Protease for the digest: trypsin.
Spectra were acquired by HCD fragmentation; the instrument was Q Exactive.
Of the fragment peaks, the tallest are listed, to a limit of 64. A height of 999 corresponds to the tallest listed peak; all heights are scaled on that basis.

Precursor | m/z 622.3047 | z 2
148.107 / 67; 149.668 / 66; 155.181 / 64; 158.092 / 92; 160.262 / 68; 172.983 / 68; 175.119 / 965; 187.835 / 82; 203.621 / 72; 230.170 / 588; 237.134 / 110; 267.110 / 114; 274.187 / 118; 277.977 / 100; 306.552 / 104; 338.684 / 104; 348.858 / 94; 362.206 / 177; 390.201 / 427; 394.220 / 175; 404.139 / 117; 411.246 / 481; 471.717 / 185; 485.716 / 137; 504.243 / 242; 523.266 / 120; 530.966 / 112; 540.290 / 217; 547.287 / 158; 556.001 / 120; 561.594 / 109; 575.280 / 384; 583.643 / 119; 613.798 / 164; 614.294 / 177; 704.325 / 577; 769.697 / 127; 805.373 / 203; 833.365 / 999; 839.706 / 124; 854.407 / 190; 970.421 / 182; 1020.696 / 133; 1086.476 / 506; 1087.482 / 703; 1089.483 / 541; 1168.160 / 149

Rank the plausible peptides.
{"[+229.1629]-C[+57.0215]NAEEHVR": "99%"}

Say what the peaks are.
y1-NH3 = 158.092, y1 = 175.119, whole tag = 230.170, HV internal = 237.134, EH internal = 267.110, y2 = 274.187, a1 = 362.206, b1 = 390.201, y3-NH3 = 394.220, y3 = 411.246, b6^2+ = 485.716, b2 = 504.243, y4-NH3 = 523.266, y4 = 540.290, a3 = 547.287, b3 = 575.280, precursor-NH3^2+ = 613.798, precursor-NH3^2+ iso1 = 614.294, b4 = 704.325, a5 = 805.373, b5 = 833.365, y7 = 854.407, b6 = 970.421